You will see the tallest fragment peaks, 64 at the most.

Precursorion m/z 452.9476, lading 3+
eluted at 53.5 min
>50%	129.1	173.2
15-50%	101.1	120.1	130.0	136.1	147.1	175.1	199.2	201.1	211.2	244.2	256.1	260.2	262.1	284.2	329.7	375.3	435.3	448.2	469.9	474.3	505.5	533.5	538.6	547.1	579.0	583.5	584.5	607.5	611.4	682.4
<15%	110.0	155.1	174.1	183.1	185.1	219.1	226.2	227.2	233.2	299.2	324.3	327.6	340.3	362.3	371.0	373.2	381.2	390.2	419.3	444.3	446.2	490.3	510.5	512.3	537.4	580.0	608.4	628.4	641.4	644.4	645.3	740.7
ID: TVM(+15.99)ANLKPLILK (99%)
Elemental formula: C62H113N15O16S
Theoretical neutral mass: 1355.8210 Da
Intensity explained: 32%
From protein: Myosin H (TGME49_243250, A0A125YQD4)
Position in protein: 761-772
Residues whose order the peaks leave open: T1-V2, N5-K7, P8-L9
Peak identities:
a2 173.2
y1-H2O 129.1
y1 147.1
y10++ 579.0
y5 583.5
y2 260.2
y8++ 469.9
y9++ 505.5
b2 201.1
b4 419.3
b2-H2O 183.1
y11++ or b6-H2O 628.4
y3 373.2

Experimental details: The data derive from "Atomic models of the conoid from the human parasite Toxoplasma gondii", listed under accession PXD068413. This sample is of Toxoplasma gondii origin. The protease used was trypsin. Which instrument? Orbitrap Eclipse. Low-resolution MS/MS; allow 0.5 m/z on fragment masses.